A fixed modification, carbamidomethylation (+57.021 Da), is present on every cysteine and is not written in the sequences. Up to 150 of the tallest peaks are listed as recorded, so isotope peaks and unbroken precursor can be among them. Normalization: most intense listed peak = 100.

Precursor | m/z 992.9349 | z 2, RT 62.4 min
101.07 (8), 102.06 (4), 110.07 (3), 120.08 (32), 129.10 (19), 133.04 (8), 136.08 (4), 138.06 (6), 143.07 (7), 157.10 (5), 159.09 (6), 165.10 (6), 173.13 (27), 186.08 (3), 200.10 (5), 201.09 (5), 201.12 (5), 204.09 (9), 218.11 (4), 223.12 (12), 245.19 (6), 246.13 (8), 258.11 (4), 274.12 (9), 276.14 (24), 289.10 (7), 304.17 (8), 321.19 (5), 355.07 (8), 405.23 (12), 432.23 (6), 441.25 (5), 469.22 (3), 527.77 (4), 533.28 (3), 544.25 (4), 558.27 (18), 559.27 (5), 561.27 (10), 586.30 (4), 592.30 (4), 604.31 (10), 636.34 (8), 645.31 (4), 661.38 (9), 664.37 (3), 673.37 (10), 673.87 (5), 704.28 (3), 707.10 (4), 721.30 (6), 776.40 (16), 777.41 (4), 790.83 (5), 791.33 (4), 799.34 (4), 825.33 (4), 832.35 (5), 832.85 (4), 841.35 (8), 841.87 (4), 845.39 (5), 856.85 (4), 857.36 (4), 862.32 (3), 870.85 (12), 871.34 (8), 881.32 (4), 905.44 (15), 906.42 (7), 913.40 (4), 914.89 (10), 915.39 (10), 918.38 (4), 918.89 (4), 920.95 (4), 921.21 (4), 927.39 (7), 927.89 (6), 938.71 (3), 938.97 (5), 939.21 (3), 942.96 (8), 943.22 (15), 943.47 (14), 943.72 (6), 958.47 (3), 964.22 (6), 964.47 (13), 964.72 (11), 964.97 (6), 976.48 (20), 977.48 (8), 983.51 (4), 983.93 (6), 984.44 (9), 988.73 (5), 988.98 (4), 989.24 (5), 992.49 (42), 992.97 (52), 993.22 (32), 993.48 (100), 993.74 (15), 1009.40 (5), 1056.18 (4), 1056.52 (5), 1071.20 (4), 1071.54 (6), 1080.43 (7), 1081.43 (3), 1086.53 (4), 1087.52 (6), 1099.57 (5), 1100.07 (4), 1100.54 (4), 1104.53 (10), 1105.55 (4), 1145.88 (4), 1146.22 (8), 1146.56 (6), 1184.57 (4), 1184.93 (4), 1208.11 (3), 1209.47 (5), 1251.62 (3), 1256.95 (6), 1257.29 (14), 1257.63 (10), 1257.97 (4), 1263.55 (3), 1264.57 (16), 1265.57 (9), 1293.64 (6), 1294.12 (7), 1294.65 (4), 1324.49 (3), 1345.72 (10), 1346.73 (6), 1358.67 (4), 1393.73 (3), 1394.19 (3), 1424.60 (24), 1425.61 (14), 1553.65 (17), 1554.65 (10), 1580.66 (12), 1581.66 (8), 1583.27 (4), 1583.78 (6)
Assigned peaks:
* 245.19 = y2
* 533.28 = y5
* 661.38 = y6
* 776.40 = y7
* 905.44 = y8
* 976.48 = y9
* 1104.53 = y10
* 1264.57 = y11
* 1424.60 = y12
* 1553.65 = y13
* 841.35 = y14++
* 914.89 = y15++
* 157.10 = b2
* 304.17 = b3
* 432.23 = b4
* 561.27 = b5
* 721.30 = b6
* 881.32 = b7
* 1009.40 = b8
* 1080.43 = b9
* 1209.47 = b10
* 1324.49 = b11
* 1580.66 = b14
* 790.83 = b14++
* 870.85 = b15++
* 927.39 = b16++
* 958.47 = y9-H2O
* 1086.53 = y10-H2O
* 1087.52 = y10-NH3
* 832.35 = y14-H2O++
* 544.25 = b5-NH3
* 704.28 = b6-NH3
* 862.32 = b15-NH3++
* 918.38 = b16-H2O++
* 129.10 = a2
* 983.93 = parent-H2O++
* 289.10 = internal-GAC
* 101.07 = imm. Q
* 102.06 = imm. E
* 120.08 = imm. F
* 133.04 = imm. C(cam)
* 777.41 = y7 13C
* 832.85 = y14-H2O++ 13C
* 915.39 = y15++ 13C
* 927.89 = b16++ 13C
* 984.44 = parent-H2O++ 13C
* 1081.43 = b9 13C
* 1265.57 = y11 13C
* 1425.61 = y12 13C
* 1554.65 = y13 13C
* 1581.66 = b14 13C
Best hit: GVFQECCQAEDKGACLL (prob. 0.99)
Formula: C81H129N23O29S3; Calculated monoisotopic mass: 1983.8489 Da; Precursor error: +3.2 ppm; Intensity explained: 35%; Cleavages seen: 14 of 16; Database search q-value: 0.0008; From protein: Albumin (ALB, P02769); Residues: 186-202; Organism: Bos taurus; Observed mass: 1983.855 Da; Order not fixed by the main ion series: G1-V2, G13-A14

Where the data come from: The origin of the sample is Homo sapiens. Experimental condition: genotype: wild type. Protease digestion: not performed. The mass spectrometer was Orbitrap Exploris 480.